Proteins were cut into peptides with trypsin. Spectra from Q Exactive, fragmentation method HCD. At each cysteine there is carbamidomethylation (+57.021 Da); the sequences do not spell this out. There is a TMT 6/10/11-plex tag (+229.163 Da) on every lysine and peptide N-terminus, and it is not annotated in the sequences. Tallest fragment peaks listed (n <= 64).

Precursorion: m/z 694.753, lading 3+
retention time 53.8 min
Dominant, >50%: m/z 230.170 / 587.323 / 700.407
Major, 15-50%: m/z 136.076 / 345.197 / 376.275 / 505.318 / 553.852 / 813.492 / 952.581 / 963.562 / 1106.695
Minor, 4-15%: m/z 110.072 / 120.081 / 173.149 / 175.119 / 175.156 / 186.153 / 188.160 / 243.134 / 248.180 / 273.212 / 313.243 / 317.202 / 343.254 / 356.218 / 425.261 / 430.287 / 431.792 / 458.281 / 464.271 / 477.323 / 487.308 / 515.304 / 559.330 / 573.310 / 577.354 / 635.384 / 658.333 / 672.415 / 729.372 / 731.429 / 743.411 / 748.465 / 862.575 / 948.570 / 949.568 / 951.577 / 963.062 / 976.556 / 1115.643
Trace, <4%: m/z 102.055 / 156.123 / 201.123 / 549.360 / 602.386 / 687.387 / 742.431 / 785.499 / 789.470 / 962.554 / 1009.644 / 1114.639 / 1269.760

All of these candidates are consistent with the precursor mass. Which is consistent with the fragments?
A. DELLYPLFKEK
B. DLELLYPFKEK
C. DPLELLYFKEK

Candidate B. Match counts for b and y ions: 10 for A, 17 for B and 7 for C.

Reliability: confident, 99%
Ions assigned:
mz,ion
376.275,y1
505.318,y2
862.575,y3
431.792,y3++
1009.644,y4
1106.695,y5
553.852,y5++
1269.760,y6
635.384,y6++
748.465,y8++
345.197,b1
458.281,b2
587.323,b3
700.407,b4
813.492,b5
976.556,b6
789.470,b9++
487.308,y2-H2O
317.202,a1
430.287,a2
559.330,a3
672.415,a4
785.499,a5
243.134,int(LE)
356.218,int(LEL)
602.386,int(PFK)
731.429,int(PFKE)
102.055,imm(E)
120.081,imm(F)
136.076,imm(Y)
230.170,tag ion